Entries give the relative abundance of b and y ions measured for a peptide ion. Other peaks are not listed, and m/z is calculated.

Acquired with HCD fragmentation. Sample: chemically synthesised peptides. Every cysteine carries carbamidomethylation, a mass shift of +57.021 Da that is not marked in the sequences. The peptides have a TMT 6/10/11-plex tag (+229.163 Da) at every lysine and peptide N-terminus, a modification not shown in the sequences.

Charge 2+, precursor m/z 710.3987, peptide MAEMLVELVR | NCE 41
175.119/999 <y(1)>
274.187/90 <y(2)>
361.211/350 <b(1)>
387.271/320 <y(3)>
432.248/170 <b(2)>
516.314/80 <y(4)>
561.290/539 <b(3)>
615.382/80 <y(5)>
692.331/829 <b(4)>
728.466/90 <y(6)>
805.415/869 <b(5)>
859.507/200 <y(7)>
904.483/370 <b(6)>
988.550/100 <y(8)>
1033.526/460 <b(7)>
1059.587/260 <y(9)>
1146.610/60 <b(8)>

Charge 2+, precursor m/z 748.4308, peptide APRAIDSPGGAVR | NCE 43
175.119/729 <y(1)>
274.187/40 <y(2)>
301.207/450 <b(1)>
345.224/30 <y(3)>
398.260/20 <b(2)>
402.246/40 <y(4)>
427.258/330 <b(6)^2>
459.267/50 <y(5)>
470.774/40 <b(7)^2>
519.301/10 <b(8)^2>
547.811/50 <b(9)^2>
556.320/140 <y(6)>
576.322/240 <b(10)^2>
598.331/140 <y(12)^2>
611.841/120 <b(11)^2>
643.352/999 <y(7)>
661.375/40 <b(12)^2>
738.482/40 <b(5)>
758.379/70 <y(8)>
853.509/470 <b(6)>
871.463/50 <y(9)>
940.541/20 <b(7)>
942.500/90 <y(10)>
1151.637/40 <b(10)>
1195.654/40 <y(12)>
1222.674/40 <b(11)>

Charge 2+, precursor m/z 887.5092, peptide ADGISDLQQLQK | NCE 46
301.207/310 <b(1)>
376.276/370 <y(1)>
416.234/999 <b(2)>
473.256/679 <b(3)>
504.334/230 <y(2)>
586.340/270 <b(4)>
617.418/120 <y(3)>
673.372/120 <b(5)>
745.477/40 <y(4)>
788.399/999 <b(6)>
901.483/130 <b(7)>
986.620/10 <y(6)>
1029.541/100 <b(8)>
1157.600/30 <b(9)>

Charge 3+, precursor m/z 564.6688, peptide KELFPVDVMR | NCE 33
175.119/410 <y(1)>
203.118/10 <y(3)^2>
294.218/100 <b(1)^2>
306.159/20 <y(2)>
358.692/60 <y(6)^2>
358.739/380 <b(2)^2>
405.228/549 <y(3)>
415.281/360 <b(3)^2>
488.815/529 <b(4)^2>
520.255/40 <y(4)>
537.342/70 <b(5)^2>
586.876/90 <b(6)^2>
619.323/40 <y(5)>
644.389/999 <b(7)^2>
693.924/180 <b(8)^2>
716.376/250 <y(6)>
759.444/90 <b(9)^2>
863.444/80 <y(7)>
976.528/50 <y(8)>
1105.571/30 <y(9)>

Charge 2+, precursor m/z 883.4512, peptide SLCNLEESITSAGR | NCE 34
175.119/410 <y(1)>
232.140/150 <y(2)>
303.178/170 <y(3)>
317.202/999 <b(1)>
390.210/270 <y(4)>
430.286/639 <b(2)>
491.257/320 <y(5)>
590.317/420 <b(3)>
604.341/130 <y(6)>
691.373/779 <y(7)>
704.360/679 <b(4)>
817.444/599 <b(5)>
820.416/639 <y(8)>
946.487/729 <b(6)>
949.458/529 <y(9)>
1062.543/300 <y(10)>
1075.529/599 <b(7)>
1162.561/500 <b(8)>
1176.585/430 <y(11)>
1275.645/200 <b(9)>
1336.616/629 <y(12)>
1376.693/180 <b(10)>
1449.700/390 <y(13)>
1463.725/60 <b(11)>
1534.762/70 <b(12)>

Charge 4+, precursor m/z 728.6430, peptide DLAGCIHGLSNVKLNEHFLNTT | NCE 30
498.760/500 <b(7)^2>
527.271/300 <b(8)^2>
583.813/200 <b(9)^2>
608.678/200 <b(13)^3>
646.373/200 <b(14)^3>
684.387/200 <b(15)^3>
685.039/300 <y(16)^3>
727.401/999 <b(16)^3>
733.885/100 <b(12)^2>
746.370/400 <b(5)>
773.088/999 <b(17)^3>
822.111/500 <b(18)^3>
859.455/400 <b(6)>
859.805/400 <b(19)^3>
897.820/100 <b(20)^3>
930.015/100 <y(14)^2>
958.526/300 <y(15)^2>
1027.055/100 <y(16)^2>